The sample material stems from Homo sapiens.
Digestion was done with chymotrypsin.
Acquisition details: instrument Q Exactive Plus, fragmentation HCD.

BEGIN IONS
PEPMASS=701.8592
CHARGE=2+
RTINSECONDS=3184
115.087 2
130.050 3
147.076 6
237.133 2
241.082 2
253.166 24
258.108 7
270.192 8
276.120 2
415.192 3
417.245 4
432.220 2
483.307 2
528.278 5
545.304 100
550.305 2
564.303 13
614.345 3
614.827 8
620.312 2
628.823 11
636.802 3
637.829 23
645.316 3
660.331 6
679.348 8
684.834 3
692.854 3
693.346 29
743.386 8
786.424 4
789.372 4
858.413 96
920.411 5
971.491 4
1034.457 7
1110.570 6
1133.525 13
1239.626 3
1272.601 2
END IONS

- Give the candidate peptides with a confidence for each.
  IRVNMEDLREQ
Assignment confidence: 0.99

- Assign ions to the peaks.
  130.050 y1-17, 147.076 y1, 253.166 b2-17, 258.108 y2-18, 270.192 b2, 276.120 y2, 415.192 y3-17, 432.220 y3, 483.307 b4, 528.278 y4-17, 545.304 y4, 564.303 b9^2, 614.345 b5, 620.312 b10-17^2, 628.823 b10^2, 636.802 y10-17^2, 645.316 y10^2, 660.331 y5, 692.854 prec-18^2, 693.346 prec-17^2, 743.386 b6, 789.372 y6, 858.413 b7, 920.411 y7, 971.491 b8, 1034.457 y8, 1110.570 b9-17, 1133.525 y9, 1272.601 y10-17